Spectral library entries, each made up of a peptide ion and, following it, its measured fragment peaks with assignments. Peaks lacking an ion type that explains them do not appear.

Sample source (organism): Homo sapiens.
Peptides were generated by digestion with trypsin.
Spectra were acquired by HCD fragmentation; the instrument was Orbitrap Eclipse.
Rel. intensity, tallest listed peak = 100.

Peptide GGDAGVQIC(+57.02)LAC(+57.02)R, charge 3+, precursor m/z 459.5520
679.304 ... 100 y5, 406.188 ... 61 y3, 519.273 ... 57 y4, 792.388 ... 39 y6, 175.119 ... 34 y1,
228.135 ... 25 AGV internal, 230.077 ... 23 b3, 133.043 ... 21 imm(C(cam)), 457.205 ... 19 b6, 358.137 ... 18 b5,
920.447 ... 12 y7, 335.150 ... 11 y2, 115.050 ... 9 b2
Confidence: 0.99

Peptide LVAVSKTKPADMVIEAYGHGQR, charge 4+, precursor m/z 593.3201
185.165 ... 100 a2, 720.042 ... 66 y20³⁺, 917.423 ... 56 y8, 213.160 ... 54 b2, 1030.508 ... 43 y9,
788.381 ... 42 y7, 554.280 ... 41 y5, 717.345 ... 39 y6, 772.374 ... 31 y14²⁺, 663.340 ... 30 y18³⁺,
284.198 ... 26 b3, 143.118 ... 24 VA-CO internal, 565.301 ... 24 y21⁴⁺ isotope, 540.283 ... 23 y20⁴⁺, 360.199 ... 22 y3,
515.761 ... 21 y9²⁺, 696.362 ... 18 y19³⁺, 540.534 ... 17 y20⁴⁺ isotope, 216.135 ... 17 SK internal, 497.259 ... 16 y4,
171.113 ... 14 VA internal, 886.942 ... 13 y16²⁺, 136.075 ... 12 imm(Y), 994.503 ... 11 y18²⁺, 394.694 ... 11 y7²⁺,
359.175 ... 11 y6²⁺, 753.066 ... 10 y21³⁺, 565.051 ... 10 y21⁴⁺, 515.255 ... 10 y14³⁺, 249.133 ... 10 y4²⁺,
634.333 ... 8 y17³⁺, 459.217 ... 8 y8²⁺, 450.210 ... 8 y8-H2O²⁺, 277.643 ... 7 y5²⁺, 284.124 ... 7 PAD internal,
175.119 ... 7 y1, 514.236 ... 6 PADMV internal, 836.419 ... 6 y15²⁺, 110.071 ... 5 imm(H), 230.150 ... 5 KT internal,
355.269 ... 5 a4, 415.166 ... 5 PADM internal, 723.844 ... 4 y13²⁺, 383.266 ... 4 b4
Confidence: 0.99

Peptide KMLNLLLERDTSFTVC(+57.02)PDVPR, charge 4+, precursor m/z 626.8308
583.326 ... 100 y5, 822.951 ... 36 b14-H2O²⁺, 743.361 ... 30 y6, 831.957 ... 29 b14²⁺, 371.244 ... 28 y3,
215.141 ... 27 LE-CO internal, 133.044 ... 24 imm(C(cam)), 243.136 ... 23 LE internal, 292.166 ... 21 y5²⁺, 372.183 ... 16 y6²⁺,
781.432 ... 15 b13²⁺, 272.175 ... 12 y2, 120.081 ... 12 imm(F), 707.894 ... 11 b12²⁺, 881.495 ... 10 b15²⁺,
486.272 ... 10 y4, 872.986 ... 8 b15-NH3²⁺, 842.426 ... 8 y7, 872.483 ... 7 b15-H2O²⁺, 363.175 ... 6 y6-H2O²⁺,
175.119 ... 6 y1, 698.896 ... 6 b12-H2O²⁺, 600.360 ... 5 b5, 201.124 ... 5 TV internal, 772.426 ... 5 b13-H2O²⁺,
255.145 ... 5 y2-NH3
Confidence: 0.99

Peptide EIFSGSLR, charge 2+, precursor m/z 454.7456
666.364 ... 100 y6, 519.294 ... 90 y5, 120.081 ... 82 imm(F), 215.141 ... 74 a2, 432.261 ... 48 y4,
175.120 ... 14 y1, 243.134 ... 10 b2, 207.114 ... 10 FS-CO internal, 375.237 ... 7 y3, 235.110 ... 6 FS internal,
372.194 ... 6 b3-H2O, 405.219 ... 5 IFSG internal
Confidence: 0.99